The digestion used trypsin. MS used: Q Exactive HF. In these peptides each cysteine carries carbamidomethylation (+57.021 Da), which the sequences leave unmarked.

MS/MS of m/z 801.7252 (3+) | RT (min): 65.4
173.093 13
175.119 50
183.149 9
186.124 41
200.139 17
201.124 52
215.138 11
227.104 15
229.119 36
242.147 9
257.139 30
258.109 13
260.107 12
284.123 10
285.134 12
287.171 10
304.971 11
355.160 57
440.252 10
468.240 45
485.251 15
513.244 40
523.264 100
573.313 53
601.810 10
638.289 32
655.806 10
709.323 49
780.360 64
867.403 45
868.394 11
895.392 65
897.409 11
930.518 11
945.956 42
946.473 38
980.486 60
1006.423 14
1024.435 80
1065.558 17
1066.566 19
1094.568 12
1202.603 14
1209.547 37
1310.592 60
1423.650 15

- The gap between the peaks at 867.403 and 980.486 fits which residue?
  The gap comes to 113.083. The residue that fits is leucine or isoleucine (L/I), residue mass 113.084.

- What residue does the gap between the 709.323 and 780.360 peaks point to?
  The difference is 71.037, which corresponds to alanine (A), residue mass 71.037.

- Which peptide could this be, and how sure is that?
  DLFHPEQLITGKEDAAN[+0.9840]NYAR (95%)

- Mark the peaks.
  175.119: y(1)+ +R, 523.264: y(4)+ +NYA, 638.289: y(5)+ +N[+0.9840], 709.323: y(6)+ +A, 780.360: y(7)+ +A, 895.392: y(8)+ +D, 1024.435: y(9)+ +E, 1209.547: y(11)+ +GK, 1310.592: y(12)+ +T, 655.806: y(12)++, 945.956: y(17)++, 229.119: b(2)+ +DL, 513.244: b(4)+ +FH, 867.403: b(7)+ +PEQ, 980.486: b(8)+ +L, 1006.423: y(9)-H2O+, 201.124: a(2)+, 485.251: a(4)+, 186.124: internal GK, 215.138: internal IT, 227.104: internal PE, 257.139: internal FH-CO, 258.109: internal EQ, 285.134: internal FH, 287.171: internal TGK, 355.160: internal PEQ

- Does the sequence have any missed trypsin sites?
  1 skipped, after K12.

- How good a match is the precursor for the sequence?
  Computed m/z 801.7240, giving +1.5 ppm error.

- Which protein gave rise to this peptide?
  Tubulin alpha chain (DPMN_058801, A0A9D4C2S2), residues 85 to 105.